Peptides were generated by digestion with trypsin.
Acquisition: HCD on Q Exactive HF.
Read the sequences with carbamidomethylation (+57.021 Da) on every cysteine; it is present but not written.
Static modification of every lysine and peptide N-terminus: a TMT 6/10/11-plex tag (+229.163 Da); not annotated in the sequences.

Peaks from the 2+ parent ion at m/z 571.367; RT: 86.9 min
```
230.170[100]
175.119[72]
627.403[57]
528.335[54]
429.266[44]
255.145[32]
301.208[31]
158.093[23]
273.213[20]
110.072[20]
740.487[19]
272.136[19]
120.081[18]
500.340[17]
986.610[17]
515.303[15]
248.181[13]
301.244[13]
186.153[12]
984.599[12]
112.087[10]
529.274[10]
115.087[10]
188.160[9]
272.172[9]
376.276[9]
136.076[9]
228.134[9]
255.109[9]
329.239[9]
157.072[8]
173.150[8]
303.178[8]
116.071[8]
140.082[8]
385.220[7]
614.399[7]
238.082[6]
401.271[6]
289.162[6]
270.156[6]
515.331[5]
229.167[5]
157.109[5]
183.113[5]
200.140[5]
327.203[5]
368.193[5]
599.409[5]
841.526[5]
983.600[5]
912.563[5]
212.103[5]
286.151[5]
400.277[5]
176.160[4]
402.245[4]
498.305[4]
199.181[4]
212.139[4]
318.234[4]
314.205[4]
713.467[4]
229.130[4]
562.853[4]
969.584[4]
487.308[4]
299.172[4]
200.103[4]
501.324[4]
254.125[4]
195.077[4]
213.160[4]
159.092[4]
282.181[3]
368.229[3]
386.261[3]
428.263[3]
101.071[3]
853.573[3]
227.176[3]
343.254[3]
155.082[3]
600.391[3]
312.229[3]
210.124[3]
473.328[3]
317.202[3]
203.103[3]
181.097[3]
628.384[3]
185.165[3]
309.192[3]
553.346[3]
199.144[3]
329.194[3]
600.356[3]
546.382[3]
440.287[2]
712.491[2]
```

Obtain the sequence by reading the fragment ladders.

The 2+ precursor ion, m/z 571.367, has neutral mass 1140.719 Da.

The y-ion series, read from the C-terminus, with a start of 19.018 (water plus a proton):
y1 175.119: +156.101 = R
y2 289.162: +114.043 = N
y3 402.245: +113.083 = L/I
y4 515.331: +113.086 = L/I
y5 614.399: +99.068 = V
y6 713.467: +99.068 = V
y7 841.526: +128.059 = Q
Last y ion to whole peptide (MH+): 300.20 = A with the terminal +229.16

b series | from N-terminus | start H+ (1.007):
b1 301.208: +300.201 = A with the terminal +229.16
b2 429.266: +128.058 = Q
b3 528.335: +99.069 = V
b4 627.403: +99.068 = V
b5 740.487: +113.084 = L/I
b6 853.573: +113.086 = L/I
Delta mass, final b ion to full peptide (MH+ minus water): 270.14 = a gap that fits N + R (order open)

The peptide that matches is AQVVLLNR, with a calculated mass of 1140.718 Da. The steps do not tell L from I, so the letters chosen there are not shown by the ladders.

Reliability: 99%
Ion assignments: 230.170 = cleaved tag, 175.119 = y(1), 627.403 = b(4), 528.335 = b(3), 429.266 = b(2), 301.208 = b(1), 158.093 = y(1)-NH3, 273.213 = a(1), 740.487 = b(5), 272.136 = y(2)-NH3, 500.340 = a(3), 112.087 = immonium R-NH3, 228.134 = QV internal, 385.220 = y(3)-NH3, 614.399 = y(5), 401.271 = a(2), 289.162 = y(2), 515.331 = y(4), 157.109 = y(1)-H2O, 200.140 = QV-CO internal, 327.203 = QVV internal, 599.409 = a(4), 841.526 = y(7), 402.245 = y(3), 498.305 = y(4)-NH3, 199.181 = LL-CO internal, 713.467 = y(6), 562.853 = parent-NH3^2, 213.160 = VL internal, 101.071 = immonium Q, 853.573 = b(6), 227.176 = LL internal, 312.229 = VVL internal, 185.165 = VL-CO internal, 199.144 = VV internal, 440.287 = QVVL internal, 712.491 = a(5)